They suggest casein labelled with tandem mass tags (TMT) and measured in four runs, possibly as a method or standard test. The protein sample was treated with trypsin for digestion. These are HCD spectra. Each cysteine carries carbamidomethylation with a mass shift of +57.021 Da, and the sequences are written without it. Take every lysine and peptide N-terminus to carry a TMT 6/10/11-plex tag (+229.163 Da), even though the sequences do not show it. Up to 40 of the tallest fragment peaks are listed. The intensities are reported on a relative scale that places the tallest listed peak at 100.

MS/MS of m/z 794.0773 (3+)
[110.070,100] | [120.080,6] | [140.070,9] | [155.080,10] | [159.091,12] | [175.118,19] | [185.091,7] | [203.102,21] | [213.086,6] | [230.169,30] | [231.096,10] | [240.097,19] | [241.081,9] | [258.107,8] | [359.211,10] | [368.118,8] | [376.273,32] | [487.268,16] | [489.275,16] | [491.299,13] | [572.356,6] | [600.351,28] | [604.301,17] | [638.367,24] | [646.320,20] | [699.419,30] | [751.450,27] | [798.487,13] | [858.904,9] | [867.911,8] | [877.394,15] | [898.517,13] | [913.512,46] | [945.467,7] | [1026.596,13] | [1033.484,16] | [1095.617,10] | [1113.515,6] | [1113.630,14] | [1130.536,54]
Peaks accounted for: 175.118 (y1), 489.275 (y4), 604.301 (y5), 877.394 (y8), 1033.484 (y10), 1130.536 (y11), 359.211 (b1), 487.268 (b2), 600.351 (b3), 699.419 (b4), 798.487 (b5), 913.512 (b6), 1026.596 (b7), 1113.630 (b8), 1113.515 (y11-17), 1095.617 (b8-18), 572.356 (a3), 155.080 (PG internal), 110.070 (Imm-H), 230.169 (tag ion)
Best candidate: EQIVVDLSHPGVSADDQVSR
Confidence: firm
PTMs: only the fixed ones | Calculated mass: 2379.2233 Da | Error: -5.6 ppm | Explained intensity: 64% | Backbone bonds with an ion: 14 of 19 | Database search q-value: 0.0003 | Order taken from the database: G11-V12, S13-D15, Q17-S19